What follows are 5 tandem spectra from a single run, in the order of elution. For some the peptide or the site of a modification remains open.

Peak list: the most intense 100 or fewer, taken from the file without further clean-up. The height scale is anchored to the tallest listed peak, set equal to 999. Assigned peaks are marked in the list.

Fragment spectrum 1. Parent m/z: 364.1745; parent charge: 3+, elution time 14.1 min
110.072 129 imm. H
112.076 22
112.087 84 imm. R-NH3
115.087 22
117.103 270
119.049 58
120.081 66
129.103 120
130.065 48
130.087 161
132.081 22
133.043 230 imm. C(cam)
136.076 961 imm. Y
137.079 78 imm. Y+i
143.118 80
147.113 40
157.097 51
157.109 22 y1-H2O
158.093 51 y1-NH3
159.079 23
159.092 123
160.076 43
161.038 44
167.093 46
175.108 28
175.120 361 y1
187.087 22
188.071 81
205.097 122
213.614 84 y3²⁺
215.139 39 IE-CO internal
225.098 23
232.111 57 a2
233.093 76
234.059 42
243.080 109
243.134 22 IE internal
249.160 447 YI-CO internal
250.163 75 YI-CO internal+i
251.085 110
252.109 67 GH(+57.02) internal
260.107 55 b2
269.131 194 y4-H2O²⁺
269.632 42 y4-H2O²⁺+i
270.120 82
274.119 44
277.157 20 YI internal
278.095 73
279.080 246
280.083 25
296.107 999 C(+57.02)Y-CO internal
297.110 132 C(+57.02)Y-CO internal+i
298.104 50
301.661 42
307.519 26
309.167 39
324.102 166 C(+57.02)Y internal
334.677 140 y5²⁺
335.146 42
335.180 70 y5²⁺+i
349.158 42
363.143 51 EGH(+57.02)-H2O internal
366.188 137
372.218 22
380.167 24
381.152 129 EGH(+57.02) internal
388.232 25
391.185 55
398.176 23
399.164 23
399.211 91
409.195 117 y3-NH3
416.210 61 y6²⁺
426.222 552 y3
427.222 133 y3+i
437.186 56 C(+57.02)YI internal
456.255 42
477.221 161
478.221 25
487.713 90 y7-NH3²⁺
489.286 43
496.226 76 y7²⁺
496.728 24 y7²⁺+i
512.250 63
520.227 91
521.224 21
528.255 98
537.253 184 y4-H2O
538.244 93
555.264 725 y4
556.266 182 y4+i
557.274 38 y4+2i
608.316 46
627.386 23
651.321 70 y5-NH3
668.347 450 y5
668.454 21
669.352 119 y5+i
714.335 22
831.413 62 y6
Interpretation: VC(+57.02)YIEGH(+57.02)R, probability 75%; else another sequence or form, probability 25%

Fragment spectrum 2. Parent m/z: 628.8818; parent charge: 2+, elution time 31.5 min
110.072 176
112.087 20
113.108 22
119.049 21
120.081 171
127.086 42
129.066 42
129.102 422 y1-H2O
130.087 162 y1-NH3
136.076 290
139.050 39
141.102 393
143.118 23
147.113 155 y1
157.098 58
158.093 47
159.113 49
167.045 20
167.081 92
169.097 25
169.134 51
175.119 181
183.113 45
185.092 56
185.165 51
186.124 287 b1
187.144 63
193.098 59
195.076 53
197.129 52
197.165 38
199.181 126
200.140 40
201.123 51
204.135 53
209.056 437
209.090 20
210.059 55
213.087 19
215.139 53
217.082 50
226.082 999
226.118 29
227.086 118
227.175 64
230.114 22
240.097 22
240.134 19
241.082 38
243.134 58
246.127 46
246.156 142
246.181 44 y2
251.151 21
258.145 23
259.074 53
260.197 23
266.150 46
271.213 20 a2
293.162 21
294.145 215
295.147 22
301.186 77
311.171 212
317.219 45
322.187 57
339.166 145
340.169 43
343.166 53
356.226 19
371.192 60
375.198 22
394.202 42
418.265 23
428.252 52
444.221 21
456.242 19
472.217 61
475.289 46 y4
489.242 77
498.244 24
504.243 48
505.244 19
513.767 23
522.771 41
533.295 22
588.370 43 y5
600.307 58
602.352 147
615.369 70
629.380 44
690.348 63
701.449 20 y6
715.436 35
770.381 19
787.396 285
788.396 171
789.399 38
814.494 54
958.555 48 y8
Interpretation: (+57.02)-KIQEILTQVK, probability 25%; else K(+57.02)IQEILTQVK, probability 15%; else another sequence or form, probability 60%

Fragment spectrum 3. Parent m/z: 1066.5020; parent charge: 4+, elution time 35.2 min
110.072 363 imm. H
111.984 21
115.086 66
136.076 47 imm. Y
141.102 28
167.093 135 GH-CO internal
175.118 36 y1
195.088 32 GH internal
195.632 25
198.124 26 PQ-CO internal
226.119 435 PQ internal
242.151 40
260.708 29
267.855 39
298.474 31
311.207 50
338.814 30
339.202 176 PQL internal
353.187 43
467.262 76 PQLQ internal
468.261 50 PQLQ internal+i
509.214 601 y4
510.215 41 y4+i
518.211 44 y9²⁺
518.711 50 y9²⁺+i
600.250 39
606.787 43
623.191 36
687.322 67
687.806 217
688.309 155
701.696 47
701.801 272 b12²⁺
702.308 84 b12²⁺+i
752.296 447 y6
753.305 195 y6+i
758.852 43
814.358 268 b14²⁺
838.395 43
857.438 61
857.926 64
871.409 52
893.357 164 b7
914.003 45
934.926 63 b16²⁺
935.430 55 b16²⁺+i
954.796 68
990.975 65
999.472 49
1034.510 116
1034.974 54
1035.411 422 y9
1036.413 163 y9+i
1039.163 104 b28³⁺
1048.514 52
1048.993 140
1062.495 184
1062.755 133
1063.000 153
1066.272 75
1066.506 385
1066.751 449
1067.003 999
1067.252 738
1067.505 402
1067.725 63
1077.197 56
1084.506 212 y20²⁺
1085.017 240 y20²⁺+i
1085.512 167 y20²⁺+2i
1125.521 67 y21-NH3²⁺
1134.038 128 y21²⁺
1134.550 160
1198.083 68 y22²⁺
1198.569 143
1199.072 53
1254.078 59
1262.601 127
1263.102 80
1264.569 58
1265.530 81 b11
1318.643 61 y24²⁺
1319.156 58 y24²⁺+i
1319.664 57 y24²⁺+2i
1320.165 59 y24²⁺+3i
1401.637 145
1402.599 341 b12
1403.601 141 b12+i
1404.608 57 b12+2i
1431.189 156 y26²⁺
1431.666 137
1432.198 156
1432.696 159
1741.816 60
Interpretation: YN(+0.98)SC(+57.02)RPNMALGHPQLQQVTSPSRPSHAVIPADQDC(+57.02)SSR, probability 55%; else YNSC(+57.02)RPN(+0.98)MALGHPQLQQVTSPSRPSHAVIPADQDC(+57.02)SSR, probability 35%; else another sequence or form, probability 10%
Protein match: DNA repair protein RAD52 homolog (RAD52, P43351)
Taxon: Homo sapiens

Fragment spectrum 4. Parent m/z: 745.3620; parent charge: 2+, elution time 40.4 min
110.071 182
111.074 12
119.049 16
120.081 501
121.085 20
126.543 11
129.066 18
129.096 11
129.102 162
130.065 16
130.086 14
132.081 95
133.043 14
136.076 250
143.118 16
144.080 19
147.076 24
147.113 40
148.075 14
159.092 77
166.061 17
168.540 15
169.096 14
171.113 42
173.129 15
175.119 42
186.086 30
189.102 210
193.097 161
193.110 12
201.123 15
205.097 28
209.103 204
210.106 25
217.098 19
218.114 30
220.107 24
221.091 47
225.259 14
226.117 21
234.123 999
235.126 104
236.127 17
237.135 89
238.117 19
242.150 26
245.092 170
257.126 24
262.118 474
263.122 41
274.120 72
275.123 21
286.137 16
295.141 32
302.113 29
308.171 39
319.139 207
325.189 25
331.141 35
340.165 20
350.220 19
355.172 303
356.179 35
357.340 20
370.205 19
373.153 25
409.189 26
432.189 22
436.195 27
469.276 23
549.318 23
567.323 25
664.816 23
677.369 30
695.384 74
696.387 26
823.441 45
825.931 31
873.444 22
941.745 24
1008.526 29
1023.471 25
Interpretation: no peptide assigned

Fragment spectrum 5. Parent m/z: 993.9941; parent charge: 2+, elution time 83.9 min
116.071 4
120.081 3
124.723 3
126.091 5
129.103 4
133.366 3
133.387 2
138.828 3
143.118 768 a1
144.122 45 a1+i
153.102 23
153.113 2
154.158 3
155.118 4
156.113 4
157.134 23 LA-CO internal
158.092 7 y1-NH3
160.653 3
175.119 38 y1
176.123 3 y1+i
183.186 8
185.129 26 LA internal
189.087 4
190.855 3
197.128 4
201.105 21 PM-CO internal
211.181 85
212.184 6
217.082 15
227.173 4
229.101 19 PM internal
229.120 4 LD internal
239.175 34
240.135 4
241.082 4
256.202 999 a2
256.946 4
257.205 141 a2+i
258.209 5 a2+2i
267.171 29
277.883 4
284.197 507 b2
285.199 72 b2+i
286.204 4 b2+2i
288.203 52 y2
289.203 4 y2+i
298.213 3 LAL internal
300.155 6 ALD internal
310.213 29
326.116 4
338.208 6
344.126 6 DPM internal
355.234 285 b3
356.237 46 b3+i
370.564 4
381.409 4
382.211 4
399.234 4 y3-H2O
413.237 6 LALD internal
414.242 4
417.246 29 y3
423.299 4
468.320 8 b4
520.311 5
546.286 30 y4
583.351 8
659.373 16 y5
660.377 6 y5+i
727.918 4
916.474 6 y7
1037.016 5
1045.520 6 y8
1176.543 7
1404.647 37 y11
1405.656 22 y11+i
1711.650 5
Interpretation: (+57.02)-LLALDPMMEQEIEEIR, probability 70%; else another sequence or form, probability 30%

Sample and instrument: Source organism: Homo sapiens. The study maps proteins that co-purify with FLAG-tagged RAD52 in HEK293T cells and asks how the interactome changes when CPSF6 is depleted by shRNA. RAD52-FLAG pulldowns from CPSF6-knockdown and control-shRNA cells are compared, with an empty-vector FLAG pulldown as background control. Sample conditions: strain: HEK293T; material: cells; genotype: control shRNA; treatment: RAD52-FLAG bait; extract: anti-FLAG immunoprecipitation. Digestion was done with trypsin. Instrument: Q Exactive; fragmentation: HCD.